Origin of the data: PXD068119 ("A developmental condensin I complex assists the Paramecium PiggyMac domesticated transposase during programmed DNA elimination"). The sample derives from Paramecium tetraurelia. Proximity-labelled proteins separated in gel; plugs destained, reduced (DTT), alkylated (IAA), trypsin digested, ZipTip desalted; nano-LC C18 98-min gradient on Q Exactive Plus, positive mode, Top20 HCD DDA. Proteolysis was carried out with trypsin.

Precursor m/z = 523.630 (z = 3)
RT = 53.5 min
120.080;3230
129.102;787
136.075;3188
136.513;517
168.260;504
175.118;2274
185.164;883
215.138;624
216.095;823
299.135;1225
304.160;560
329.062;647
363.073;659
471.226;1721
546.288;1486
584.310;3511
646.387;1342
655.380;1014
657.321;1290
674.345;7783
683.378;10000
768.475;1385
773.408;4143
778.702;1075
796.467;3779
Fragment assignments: 175.118 (y1) | 304.160 (y2) | 471.226 (b3) | 546.288 (y4) | 584.310 (b4) | 655.380 (a5) | 657.321 (y5-NH3) | 674.345 (y5) | 683.378 (b5) | 773.408 (y6) | 796.467 (b6)
Candidate peptides:
* RQE[+57.0215]LVLVQELER (40%)
* [+57.0215]-RQELVLVQELER (30%)
* other (30%)
These differ only in where the modification sits.
Precursor neutral mass: 1567.868 Da